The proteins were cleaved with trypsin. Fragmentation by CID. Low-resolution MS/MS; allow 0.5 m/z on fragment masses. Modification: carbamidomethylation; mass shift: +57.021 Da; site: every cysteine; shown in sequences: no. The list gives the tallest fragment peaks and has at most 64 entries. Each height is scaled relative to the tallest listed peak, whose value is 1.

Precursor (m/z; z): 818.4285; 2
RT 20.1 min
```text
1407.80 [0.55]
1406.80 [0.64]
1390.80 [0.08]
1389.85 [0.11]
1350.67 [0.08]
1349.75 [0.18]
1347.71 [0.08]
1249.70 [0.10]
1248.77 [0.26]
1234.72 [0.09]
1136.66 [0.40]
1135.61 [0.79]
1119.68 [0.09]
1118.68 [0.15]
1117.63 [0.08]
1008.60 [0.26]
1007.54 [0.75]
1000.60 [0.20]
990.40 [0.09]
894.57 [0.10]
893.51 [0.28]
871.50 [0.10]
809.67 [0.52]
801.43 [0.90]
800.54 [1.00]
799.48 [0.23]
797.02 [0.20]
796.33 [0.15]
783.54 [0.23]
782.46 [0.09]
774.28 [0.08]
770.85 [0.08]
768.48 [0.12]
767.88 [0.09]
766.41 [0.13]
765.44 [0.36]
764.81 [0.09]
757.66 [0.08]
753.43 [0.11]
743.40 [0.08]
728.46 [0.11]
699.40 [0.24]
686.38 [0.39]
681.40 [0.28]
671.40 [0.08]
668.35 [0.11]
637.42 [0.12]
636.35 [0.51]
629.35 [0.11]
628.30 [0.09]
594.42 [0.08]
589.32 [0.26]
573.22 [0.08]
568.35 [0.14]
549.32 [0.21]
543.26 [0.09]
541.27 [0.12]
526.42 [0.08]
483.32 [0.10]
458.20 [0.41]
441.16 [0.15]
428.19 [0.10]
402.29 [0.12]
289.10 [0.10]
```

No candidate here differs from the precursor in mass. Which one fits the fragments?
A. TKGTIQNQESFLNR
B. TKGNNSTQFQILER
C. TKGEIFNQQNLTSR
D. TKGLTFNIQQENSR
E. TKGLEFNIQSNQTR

The answer is A. Count of matched b and y ions: 19 for A, 3 for B, 4 for C, 5 for D and 4 for E.

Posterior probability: 0.99
Identified fragments: {"y2": 289.10, "y3": 402.29, "b5-H2O": 483.32, "y4": 549.32, "y9++": 568.35, "b6": 629.35, "y5": 636.35, "y5 isotope": 637.42, "b7": 743.40, "y6": 765.44, "y6 isotope": 766.41, "y13++": 767.88, "precursor-H2O++": 809.67, "b8": 871.50, "y7": 893.51, "y7 isotope": 894.57, "b9": 1000.60, "y8": 1007.54, "y8 isotope": 1008.60, "y9-H2O": 1117.63, "y9": 1135.61, "y9 isotope": 1136.66, "b11": 1234.72, "y10": 1248.77, "y10 isotope": 1249.70, "b12": 1347.71, "y11": 1349.75, "y11 isotope": 1350.67, "y12": 1406.80, "y12 isotope": 1407.80}